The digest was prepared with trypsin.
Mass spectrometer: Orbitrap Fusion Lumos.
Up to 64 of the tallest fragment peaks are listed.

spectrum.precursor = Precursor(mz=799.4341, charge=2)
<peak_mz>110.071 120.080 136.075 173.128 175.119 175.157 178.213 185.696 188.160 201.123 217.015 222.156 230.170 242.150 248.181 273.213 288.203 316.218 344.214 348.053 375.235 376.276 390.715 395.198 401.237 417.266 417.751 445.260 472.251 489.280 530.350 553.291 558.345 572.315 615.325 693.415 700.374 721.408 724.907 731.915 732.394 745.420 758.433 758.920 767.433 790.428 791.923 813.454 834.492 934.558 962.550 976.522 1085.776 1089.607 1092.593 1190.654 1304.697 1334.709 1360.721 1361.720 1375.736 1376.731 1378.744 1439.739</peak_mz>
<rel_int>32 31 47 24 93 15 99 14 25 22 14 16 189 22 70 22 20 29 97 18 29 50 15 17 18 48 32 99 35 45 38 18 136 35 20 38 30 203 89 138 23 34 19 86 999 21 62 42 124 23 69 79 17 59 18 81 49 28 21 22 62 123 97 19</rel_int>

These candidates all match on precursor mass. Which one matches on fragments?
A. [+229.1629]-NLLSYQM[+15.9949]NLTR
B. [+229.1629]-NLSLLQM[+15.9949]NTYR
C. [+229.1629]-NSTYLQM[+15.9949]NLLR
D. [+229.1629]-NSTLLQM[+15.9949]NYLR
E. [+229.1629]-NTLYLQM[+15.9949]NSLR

[+229.1629]-NTLYLQM[+15.9949]NSLR, labeled E. Ion matches (b and y): 2 for A, 2 for B, 4 for C, 3 for D and 10 for E.

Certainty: confident, 99%
Fragment matches: {"y1": 175.119, "y2": 288.203, "y3": 375.235, "y4": 489.280, "b1": 344.214, "b2": 445.260, "b3": 558.345, "b4": 721.408, "b5": 834.492, "b6": 962.550, "y4-17": 472.251, "y5-64": 572.315, "y6-64": 700.374, "y7-64": 813.454, "y8-64": 976.522, "y9-64": 1089.607, "y10-64": 1190.654, "a1": 316.218, "a2": 417.266, "a3": 530.350, "a4": 693.415, "a6": 934.558, "parent-64^2": 767.433, "parent-18^2": 790.428, "immonium Y": 136.075, "cleaved tag": 230.170}